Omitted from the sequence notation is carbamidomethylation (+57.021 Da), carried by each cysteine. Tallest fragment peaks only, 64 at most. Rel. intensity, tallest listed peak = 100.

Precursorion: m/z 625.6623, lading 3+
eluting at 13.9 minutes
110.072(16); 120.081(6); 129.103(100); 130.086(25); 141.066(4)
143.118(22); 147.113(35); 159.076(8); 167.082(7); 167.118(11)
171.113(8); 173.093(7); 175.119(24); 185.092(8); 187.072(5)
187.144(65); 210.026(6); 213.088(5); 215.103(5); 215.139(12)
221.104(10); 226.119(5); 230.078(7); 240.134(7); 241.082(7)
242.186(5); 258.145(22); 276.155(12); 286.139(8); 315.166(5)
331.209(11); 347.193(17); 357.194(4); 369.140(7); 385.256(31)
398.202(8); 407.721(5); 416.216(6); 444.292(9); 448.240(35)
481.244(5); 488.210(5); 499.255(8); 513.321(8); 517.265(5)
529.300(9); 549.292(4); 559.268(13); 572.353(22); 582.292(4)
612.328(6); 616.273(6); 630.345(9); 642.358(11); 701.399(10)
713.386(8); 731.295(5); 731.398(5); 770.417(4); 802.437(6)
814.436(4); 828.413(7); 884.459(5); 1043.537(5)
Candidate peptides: {"TLKGETTTKAVDAE[Dehydrated]TAEK": "55%", "TLKGETTTKAVD[Dehydrated]AETAEK": "25%", "something unlisted": "20%"}
The doubt is over which residue is modified.
Measured neutral mass: 1873.965 Da
Peak identities (top candidate):
mz,ion
129.103,y1-H2O
130.086,y1-NH3
147.113,y1
187.144,a2
215.139,b2
258.145,y2-H2O
276.155,y2
286.139,internal-AVD
315.166,internal-KGE
347.193,y3
357.194,b7-H2O++
407.721,b8-H2O++
416.216,internal-KGET
448.240,y4
529.300,b5
559.268,y5
630.345,b6
713.386,b7-H2O
731.398,b7
814.436,b8-H2O
1043.537,y10

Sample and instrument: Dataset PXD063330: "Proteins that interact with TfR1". The sample derives from Homo sapiens. Experimental condition: material: cell lysate immunoprecipitate; genotype: stable Flag-TfR1 expression; treatment: anti-Flag pull-down (bait Flag-TfR1); extract: anti-Flag immunoprecipitation, gel-excised tryptic digest. Protein digestion was performed with trypsin. Acquired on Q Exactive with HCD.